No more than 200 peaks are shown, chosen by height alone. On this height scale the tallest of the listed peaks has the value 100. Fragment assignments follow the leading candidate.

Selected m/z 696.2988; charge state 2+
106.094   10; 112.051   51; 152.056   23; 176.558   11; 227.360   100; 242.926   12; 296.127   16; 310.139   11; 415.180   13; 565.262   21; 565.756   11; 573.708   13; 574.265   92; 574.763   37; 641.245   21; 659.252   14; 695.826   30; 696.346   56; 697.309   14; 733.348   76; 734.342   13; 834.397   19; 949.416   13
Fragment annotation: 565.262 is y5; 733.348 is y7 +PA; 834.397 is y8 +T; 949.416 is y9 +D; 574.265 is y11++ +PT; 659.252 is b6; 310.139 is y6-NH3++; 565.756 is y11-NH3++; 641.245 is b6-H2O; 415.180 is int PTDT; 574.763 is y11++ iso1
First choice: EDPTDTPATDSSR - 90%
Modifications: none | Formula: C54H86N16O27 | Precursor mass error: -1.3 ppm | Share of listed intensity explained: 49% | Bond coverage: 5 of 12 | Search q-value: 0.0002 | Organism: Homo sapiens | Precursor neutral mass: 1390.583 Da | Stretches of unproven order: E1-D2, P3-T4, P7-A8, T9-R13

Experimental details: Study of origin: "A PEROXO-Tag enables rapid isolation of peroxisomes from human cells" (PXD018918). The sample originates from Homo sapiens. Experimental condition: strain: HEK293T; material: whole-cell lysate; extract: none (whole-cell digest); pool: Control-PEROXO and HA-PEROXO cells combined, high pH fractionated. Digestion: trypsin. Mass spectrometer: Q Exactive HF-X.